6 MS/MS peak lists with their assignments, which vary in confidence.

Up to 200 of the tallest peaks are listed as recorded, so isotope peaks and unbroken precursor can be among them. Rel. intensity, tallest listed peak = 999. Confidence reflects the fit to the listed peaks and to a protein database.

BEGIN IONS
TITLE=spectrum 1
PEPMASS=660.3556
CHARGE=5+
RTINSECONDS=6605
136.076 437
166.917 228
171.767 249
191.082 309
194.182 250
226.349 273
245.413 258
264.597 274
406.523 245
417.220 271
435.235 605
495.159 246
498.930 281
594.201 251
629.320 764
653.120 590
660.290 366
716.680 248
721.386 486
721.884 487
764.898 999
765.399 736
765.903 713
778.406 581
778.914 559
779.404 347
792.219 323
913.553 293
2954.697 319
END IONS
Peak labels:
435.24: y3 +PYR
629.32: y11++
764.90: y14++ +SAL
721.39: b14++
778.41: b15++ +N
136.08: imm. Y
721.88: b14++ isotope
765.40: y14++ isotope
765.90: y14++ 2nd isotope
778.91: b15++ isotope
Proposed sequence: DEAKNINKSLSALGNVISALADGNKSHIPYR with an M+2 precursor
Reliability: 0.60
Close rivals: something unlisted (prob. 0.40)

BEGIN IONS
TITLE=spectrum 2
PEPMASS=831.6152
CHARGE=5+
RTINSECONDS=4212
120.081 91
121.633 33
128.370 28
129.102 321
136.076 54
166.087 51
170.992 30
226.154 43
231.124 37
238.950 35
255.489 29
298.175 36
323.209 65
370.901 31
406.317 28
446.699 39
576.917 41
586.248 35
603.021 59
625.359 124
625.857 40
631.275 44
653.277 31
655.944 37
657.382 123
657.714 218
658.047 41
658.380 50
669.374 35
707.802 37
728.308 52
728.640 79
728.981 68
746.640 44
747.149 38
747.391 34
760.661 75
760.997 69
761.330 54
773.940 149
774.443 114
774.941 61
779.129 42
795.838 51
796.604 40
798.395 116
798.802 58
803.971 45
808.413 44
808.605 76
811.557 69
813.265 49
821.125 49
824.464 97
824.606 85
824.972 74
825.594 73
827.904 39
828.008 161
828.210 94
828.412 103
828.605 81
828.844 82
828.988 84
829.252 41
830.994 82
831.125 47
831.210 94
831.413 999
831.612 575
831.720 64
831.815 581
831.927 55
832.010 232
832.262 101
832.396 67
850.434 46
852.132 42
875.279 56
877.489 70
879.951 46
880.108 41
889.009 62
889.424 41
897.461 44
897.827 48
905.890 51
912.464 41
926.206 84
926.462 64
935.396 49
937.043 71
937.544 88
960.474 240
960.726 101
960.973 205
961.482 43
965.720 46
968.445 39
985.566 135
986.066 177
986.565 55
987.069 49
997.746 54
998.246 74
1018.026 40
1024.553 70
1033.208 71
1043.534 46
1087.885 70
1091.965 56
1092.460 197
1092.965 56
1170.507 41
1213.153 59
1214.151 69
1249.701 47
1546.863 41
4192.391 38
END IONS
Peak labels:
166.09: y1 +F
877.49: y7
1024.55: y8 +F
1249.70: y10 +PK
625.36: y10++
1546.86: y13 +PLS
773.94: y13++
824.46: y14++ +T
937.04: y16++ +PK
985.57: y17++ +P
657.38: y17+++
1213.15: y20++ +YYE
1033.21: y25+++
446.70: b8++
1091.97: b17++
728.31: b17+++
760.66: b18+++ +P
968.45: b24+++
831.21: prec^5
298.18: internal PLS
323.21: internal PPK
120.08: imm. F
136.08: imm. Y
625.86: y10++ isotope
657.71: y17+++ isotope
658.05: y17+++ 2nd isotope
658.38: y17+++ 3rd isotope
728.64: b17+++ isotope
761.00: b18+++ isotope
761.33: b18+++ 2nd isotope
774.44: y13++ isotope
774.94: y13++ 2nd isotope
824.97: y14++ isotope
831.41: prec^5 isotope
831.61: prec^5 2nd isotope
831.82: prec^5 3rd isotope
937.54: y16++ isotope
986.07: y17++ isotope
986.57: y17++ 2nd isotope
987.07: y17++ 3rd isotope
1092.46: b17++ isotope
1092.97: b17++ 2nd isotope
Proposed sequence: DAKHESSHYDYEHKYYEPPKTPLSPKFNARELKF with an M+2 precursor
Reliability: 0.90
Close rivals: none found
Theoretical neutral mass: 4151.0177 Da; Matched intensity: 51%; Residues the ladder does not order: D1-H8, D10-K14, Y15-E17, P19-K20, P22-S24, P25-K26, N28-K33

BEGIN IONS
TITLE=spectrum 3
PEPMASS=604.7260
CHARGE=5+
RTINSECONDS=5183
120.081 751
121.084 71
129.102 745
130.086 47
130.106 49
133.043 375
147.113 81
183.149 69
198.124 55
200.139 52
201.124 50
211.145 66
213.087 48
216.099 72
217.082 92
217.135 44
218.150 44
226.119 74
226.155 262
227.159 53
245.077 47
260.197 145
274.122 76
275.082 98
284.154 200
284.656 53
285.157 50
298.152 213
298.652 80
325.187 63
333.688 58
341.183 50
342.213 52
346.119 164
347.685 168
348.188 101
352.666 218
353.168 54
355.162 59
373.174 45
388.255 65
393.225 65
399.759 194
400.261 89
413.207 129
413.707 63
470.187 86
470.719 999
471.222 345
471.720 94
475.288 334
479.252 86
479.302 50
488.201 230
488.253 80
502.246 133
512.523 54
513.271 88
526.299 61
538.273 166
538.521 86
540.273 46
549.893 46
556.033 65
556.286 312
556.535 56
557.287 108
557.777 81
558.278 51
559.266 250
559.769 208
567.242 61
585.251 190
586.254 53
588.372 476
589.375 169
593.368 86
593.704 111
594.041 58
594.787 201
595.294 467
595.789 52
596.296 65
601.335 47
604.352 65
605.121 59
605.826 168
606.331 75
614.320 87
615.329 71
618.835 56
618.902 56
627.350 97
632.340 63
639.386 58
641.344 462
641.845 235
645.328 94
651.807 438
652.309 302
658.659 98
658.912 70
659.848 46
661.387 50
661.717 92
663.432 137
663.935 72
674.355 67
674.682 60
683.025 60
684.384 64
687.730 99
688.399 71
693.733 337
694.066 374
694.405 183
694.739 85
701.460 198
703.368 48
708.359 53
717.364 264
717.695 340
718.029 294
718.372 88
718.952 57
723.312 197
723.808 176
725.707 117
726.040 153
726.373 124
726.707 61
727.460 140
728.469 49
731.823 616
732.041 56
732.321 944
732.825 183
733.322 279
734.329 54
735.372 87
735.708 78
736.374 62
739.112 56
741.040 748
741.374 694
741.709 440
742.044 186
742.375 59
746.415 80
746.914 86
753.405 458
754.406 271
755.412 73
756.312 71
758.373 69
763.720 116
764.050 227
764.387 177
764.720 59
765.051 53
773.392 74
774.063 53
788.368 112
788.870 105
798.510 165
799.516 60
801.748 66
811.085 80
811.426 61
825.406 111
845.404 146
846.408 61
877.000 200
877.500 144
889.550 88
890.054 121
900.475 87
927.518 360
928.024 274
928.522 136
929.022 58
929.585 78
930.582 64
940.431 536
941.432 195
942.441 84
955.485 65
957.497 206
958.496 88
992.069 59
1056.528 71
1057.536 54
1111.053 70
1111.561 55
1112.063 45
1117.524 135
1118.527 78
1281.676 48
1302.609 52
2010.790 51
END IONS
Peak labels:
147.11: y1 +K
260.20: y2 +L
388.26: y3 +Q
475.29: y4 +S
588.37: y5 +L
701.46: y6 +L
798.51: y7 +P
399.76: y7++
877.00: y16++
927.52: y17++ +T
661.39: y18+++ +K
693.73: y19+++ +P
595.29: b5
298.15: b5++
347.69: b6++ +V
825.41: b7 +M
413.21: b7++
940.43: b8 +D
470.72: b8++
717.36: b19+++
1111.05: b20++ +A
741.04: b20+++
773.39: b21+++ +P
811.09: b22+++ +L
129.10: y1-H2O
130.09: y1-NH3
755.41: prec++++
341.18: internal DPK
513.27: internal PKTGE
130.11: y1-H2O isotope
298.65: b5++ isotope
348.19: b6++ isotope
400.26: y7++ isotope
413.71: b7++ isotope
471.22: b8++ isotope
471.72: b8++ 2nd isotope
589.38: y5 isotope
596.30: b5 isotope
661.72: y18+++ isotope
694.07: y19+++ isotope
694.41: y19+++ 2nd isotope
694.74: y19+++ 3rd isotope
717.70: b19+++ isotope
718.03: b19+++ 2nd isotope
741.37: b20+++ isotope
741.71: b20+++ 2nd isotope
742.04: b20+++ 3rd isotope
799.52: y7 isotope
811.43: b22+++ isotope
877.50: y16++ isotope
928.02: y17++ isotope
928.52: y17++ 2nd isotope
929.02: y17++ 3rd isotope
941.43: b8 isotope
942.44: b8 2nd isotope
1111.56: b20++ isotope
1112.06: b20++ 2nd isotope
Proposed sequence: DSRVHVMDPKTGEILRGEEAPLLSQLK with an M+1 precursor
Reliability: 0.99
Close rivals: none found
Theoretical neutral mass: 3017.5968 Da; Matched intensity: 42%; Residues the ladder does not order: D1-H5, G12-E19

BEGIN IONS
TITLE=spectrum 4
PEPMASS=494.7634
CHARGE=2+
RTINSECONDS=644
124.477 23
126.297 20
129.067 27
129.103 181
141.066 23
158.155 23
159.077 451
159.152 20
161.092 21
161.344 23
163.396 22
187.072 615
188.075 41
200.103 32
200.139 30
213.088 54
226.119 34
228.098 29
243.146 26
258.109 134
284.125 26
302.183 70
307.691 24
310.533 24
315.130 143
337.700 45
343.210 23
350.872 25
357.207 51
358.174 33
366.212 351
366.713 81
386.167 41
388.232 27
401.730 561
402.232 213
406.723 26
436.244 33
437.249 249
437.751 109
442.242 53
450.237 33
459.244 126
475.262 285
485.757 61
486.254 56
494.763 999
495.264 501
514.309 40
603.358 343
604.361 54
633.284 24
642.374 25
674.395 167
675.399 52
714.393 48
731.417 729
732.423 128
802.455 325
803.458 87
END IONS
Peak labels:
161.09: y2 +AA
388.23: y4 +RA
475.26: y5 +S
603.36: y6 +K
302.18: y6++
674.40: y7 +A
337.70: y7++
731.42: y8 +G
366.21: y8++
802.46: y9 +A
401.73: y9++
437.25: y10++ +A
187.07: b2 +DA
258.11: b3 +A
315.13: b4 +G
386.17: b5 +A
450.24: b10++
714.39: y8-NH3
357.21: y8-H2O++
159.08: a2
358.17: a5
485.76: prec-H2O++
494.76: prec++
129.07: internal AG
200.10: internal AAG
200.14: internal AK
188.08: b2 isotope
366.71: y8++ isotope
402.23: y9++ isotope
437.75: y10++ isotope
495.26: prec++ isotope
604.36: y6 isotope
675.40: y7 isotope
732.42: y8 isotope
803.46: y9 isotope
Proposed sequence: DAAGAKSRAAA
Reliability: 0.99
Close rivals: none found
Theoretical neutral mass: 987.5098 Da; Precursor error: +2.5 ppm; Matched intensity: 88%; Residues the ladder does not order: R8-A9

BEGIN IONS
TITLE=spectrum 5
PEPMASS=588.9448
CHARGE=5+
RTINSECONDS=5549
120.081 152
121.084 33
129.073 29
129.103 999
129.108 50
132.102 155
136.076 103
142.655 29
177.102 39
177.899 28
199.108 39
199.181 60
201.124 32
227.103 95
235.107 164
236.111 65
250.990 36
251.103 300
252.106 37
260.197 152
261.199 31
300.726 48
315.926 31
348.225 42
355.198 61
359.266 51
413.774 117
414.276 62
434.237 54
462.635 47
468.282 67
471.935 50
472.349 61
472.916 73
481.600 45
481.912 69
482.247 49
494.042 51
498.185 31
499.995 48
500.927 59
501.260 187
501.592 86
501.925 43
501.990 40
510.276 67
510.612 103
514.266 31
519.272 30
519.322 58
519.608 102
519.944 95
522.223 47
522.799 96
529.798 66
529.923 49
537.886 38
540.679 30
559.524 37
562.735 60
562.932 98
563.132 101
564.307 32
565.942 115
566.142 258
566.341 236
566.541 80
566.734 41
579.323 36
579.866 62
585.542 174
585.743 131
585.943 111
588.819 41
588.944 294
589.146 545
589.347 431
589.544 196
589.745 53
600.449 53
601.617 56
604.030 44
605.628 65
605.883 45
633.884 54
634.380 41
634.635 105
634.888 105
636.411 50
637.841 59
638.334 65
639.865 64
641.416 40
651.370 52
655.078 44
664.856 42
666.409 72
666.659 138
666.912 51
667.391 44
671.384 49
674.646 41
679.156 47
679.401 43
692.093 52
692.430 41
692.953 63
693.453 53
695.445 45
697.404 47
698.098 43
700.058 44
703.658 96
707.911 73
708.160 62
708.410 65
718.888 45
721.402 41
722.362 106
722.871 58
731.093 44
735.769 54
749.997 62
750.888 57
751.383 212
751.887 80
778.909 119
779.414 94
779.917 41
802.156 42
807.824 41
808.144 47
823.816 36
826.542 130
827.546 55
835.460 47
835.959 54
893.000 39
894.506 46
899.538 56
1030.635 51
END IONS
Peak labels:
132.10: y1 +L
260.20: y2 +K
359.27: y3 +V
472.35: y4 +I
600.45: y5 +K
300.73: y5++
826.54: y7 +PE
413.77: y7++
1030.64: y9 +GF
579.87: y10++ +K
636.41: y11++ +I
692.95: y12++ +I
500.00: y13+++ +L
655.08: y17+++
565.94: y24^5
522.22: b4
722.36: b12++
481.91: b12+++
778.91: b13++ +L
519.61: b13+++
835.46: b14++ +I
894.51: b23+++
251.10: a2
585.54: prec-NH3^5
588.94: prec^5
355.20: internal PEK
468.28: internal PEKI
695.45: internal PEKIVK
120.08: imm. F
136.08: imm. Y
121.08: imm. F isotope
252.11: a2 isotope
261.20: y2 isotope
414.28: y7++ isotope
482.25: b12+++ isotope
519.94: b13+++ isotope
566.14: y24^5 isotope
566.34: y24^5 2nd isotope
566.54: y24^5 3rd isotope
585.74: prec-NH3^5 isotope
585.94: prec-NH3^5 2nd isotope
589.15: prec^5 isotope
589.35: prec^5 2nd isotope
589.54: prec^5 3rd isotope
693.45: y12++ isotope
779.41: b13++ isotope
779.92: b13++ 2nd isotope
827.55: y7 isotope
835.96: b14++ isotope
Proposed sequence: DYKDSLKQKAEHLIIKGFPEKIVKL
Reliability: 0.99
Close rivals: none found
Theoretical neutral mass: 2939.6848 Da; Precursor error: +1.0 ppm; Matched intensity: 47%; Residues the ladder does not order: Y2-D4, S5-Q8, K9-H12, G17-F18, P19-E20

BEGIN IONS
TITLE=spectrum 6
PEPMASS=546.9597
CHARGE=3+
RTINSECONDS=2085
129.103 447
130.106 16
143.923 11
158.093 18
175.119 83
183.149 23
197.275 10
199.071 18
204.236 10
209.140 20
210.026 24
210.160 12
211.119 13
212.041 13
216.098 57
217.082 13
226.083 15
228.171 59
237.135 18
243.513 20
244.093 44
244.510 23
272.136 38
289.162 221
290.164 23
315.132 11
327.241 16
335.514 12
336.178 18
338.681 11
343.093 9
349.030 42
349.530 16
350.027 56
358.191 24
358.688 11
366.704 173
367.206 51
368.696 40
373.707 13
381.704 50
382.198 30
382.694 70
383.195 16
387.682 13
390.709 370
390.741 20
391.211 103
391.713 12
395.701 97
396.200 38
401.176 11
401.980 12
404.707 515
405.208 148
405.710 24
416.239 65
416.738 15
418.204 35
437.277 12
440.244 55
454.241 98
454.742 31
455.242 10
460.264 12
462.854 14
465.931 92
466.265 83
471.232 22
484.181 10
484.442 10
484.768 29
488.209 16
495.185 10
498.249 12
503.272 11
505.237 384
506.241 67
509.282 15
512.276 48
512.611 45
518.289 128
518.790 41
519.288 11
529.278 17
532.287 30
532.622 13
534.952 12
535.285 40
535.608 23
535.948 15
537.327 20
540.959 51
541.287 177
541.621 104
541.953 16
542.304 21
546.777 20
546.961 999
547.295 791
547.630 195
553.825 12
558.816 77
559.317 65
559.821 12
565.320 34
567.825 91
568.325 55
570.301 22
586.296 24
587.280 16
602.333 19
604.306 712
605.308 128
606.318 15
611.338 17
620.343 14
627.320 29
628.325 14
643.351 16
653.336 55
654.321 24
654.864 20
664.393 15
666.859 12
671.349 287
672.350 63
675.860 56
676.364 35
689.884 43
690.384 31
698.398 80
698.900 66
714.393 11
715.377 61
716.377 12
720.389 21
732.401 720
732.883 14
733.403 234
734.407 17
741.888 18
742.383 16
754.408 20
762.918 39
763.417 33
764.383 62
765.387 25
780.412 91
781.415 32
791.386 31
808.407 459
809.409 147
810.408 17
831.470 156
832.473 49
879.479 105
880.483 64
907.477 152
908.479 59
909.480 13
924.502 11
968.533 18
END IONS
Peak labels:
175.12: y1 +R
289.16: y2 +N
418.20: y3 +E
505.24: y4 +S
604.31: y5 +V
732.40: y6 +K
366.70: y6++
831.47: y7 +V
416.24: y7++
968.53: y8 +H
484.77: y8++
698.40: y12++
465.93: y12+++
762.92: y13++ +E
244.09: b2 +NE
315.13: b3 +A
471.23: b4 +R
570.30: b5 +V
671.35: b6 +T
336.18: b6++
808.41: b7 +H
404.71: b7++
907.48: b8 +V
454.24: b8++
518.29: b9++ +K
567.83: b10++ +V
611.34: b11++ +S
675.86: b12++ +E
732.88: b13++ +N
158.09: y1-NH3
272.14: y2-NH3
401.18: y3-NH3
488.21: y4-NH3
586.30: y5-H2O
587.28: y5-NH3
714.39: y6-H2O
715.38: y6-NH3
358.19: y6-NH3++
689.88: y12-NH3++
754.41: y13-NH3++
226.08: b2-H2O
653.34: b6-H2O
654.32: b6-NH3
791.39: b7-NH3
395.70: b7-H2O++
509.28: b9-H2O++
558.82: b10-H2O++
602.33: b11-H2O++
666.86: b12-H2O++
216.10: a2
542.30: a5
643.35: a6
780.41: a7
879.48: a8
540.96: prec-H2O+++
541.29: prec-NH3+++
546.96: prec+++
199.07: internal SE-H2O
209.14: internal HV-CO
217.08: internal SE
228.17: internal VK
237.14: internal HV
327.24: internal VKV
290.16: y2 isotope
367.21: y6++ isotope
396.20: b7-H2O++ isotope
405.21: b7++ isotope
405.71: b7++ 2nd isotope
416.74: y7++ isotope
454.74: b8++ isotope
455.24: b8++ 2nd isotope
466.27: y12+++ isotope
506.24: y4 isotope
518.79: b9++ isotope
519.29: b9++ 2nd isotope
541.62: prec-NH3+++ isotope
541.95: prec-NH3+++ 2nd isotope
547.30: prec+++ isotope
547.63: prec+++ 2nd isotope
559.32: b10-H2O++ isotope
559.82: b10-H2O++ 2nd isotope
568.33: b10++ isotope
605.31: y5 isotope
672.35: b6 isotope
676.36: b12++ isotope
690.38: y12-NH3++ isotope
698.90: y12++ isotope
716.38: y6-NH3 isotope
733.40: y6 isotope
734.41: y6 2nd isotope
763.42: y13++ isotope
781.42: a7 isotope
809.41: b7 isotope
810.41: b7 2nd isotope
832.47: y7 isotope
880.48: a8 isotope
908.48: b8 isotope
909.48: b8 2nd isotope
Proposed sequence: NEARVTHVKVSENR
Reliability: 0.99
Close rivals: none found
Theoretical neutral mass: 1637.8598 Da; Precursor error: -1.5 ppm; Matched intensity: 81%; Residues the ladder does not order: none

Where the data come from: The sample is from Trichoplusia ni. Conditions of this sample: strain: High Five cells; material: purified recombinant human UBR4/KCMF1/CALM1 complex with copurified insect proteins; extract: HisTrap affinity and size-exclusion purification. Digestion protease: Asp-N. The measurements used Orbitrap Exploris 480 as the mass spectrometer and HCD for fragmentation.